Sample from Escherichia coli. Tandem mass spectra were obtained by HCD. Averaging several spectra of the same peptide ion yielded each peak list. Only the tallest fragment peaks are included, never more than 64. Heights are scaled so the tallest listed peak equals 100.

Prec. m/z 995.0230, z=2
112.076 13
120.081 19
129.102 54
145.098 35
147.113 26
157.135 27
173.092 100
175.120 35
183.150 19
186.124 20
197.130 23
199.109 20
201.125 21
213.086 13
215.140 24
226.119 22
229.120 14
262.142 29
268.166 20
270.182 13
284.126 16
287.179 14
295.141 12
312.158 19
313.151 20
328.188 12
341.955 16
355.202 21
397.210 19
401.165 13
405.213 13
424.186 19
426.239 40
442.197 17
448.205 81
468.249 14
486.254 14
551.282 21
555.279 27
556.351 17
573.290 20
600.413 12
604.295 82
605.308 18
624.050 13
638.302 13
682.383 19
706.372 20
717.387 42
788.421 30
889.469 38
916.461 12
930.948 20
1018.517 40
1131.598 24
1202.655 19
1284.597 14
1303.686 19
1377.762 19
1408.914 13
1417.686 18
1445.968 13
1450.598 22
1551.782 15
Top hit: TAIESALTALETALK(+27.99)GEDK - firm, 98%
Theoretical neutral mass: 1988.0314 Da; Explained intensity: 51%; Bond coverage: 13 of 18; Source protein: Chaperone protein DnaK (dnaK, P0A6Y8); Organism: Escherichia coli; Residues whose order the peaks leave open: T1-A2, I3-A6, G16-E17
Fragment assignments:
- y1-18, 129.102
- a2, 145.098
- y1, 147.113
- b2, 173.092
- int LT-18, 197.130
- int LT, 215.140
- y2, 262.142
- b3-18, 268.166
- int LK(+27.99), 270.182
- b4-18, 397.210
- y4, 448.205
- b6-18, 555.279
- b6, 573.290
- y5, 604.295
- y5 iso1, 605.308
- y6, 717.387
- y7, 788.421
- y8, 889.469
- y9, 1018.517
- y10, 1131.598
- y11, 1202.655
- y12, 1303.686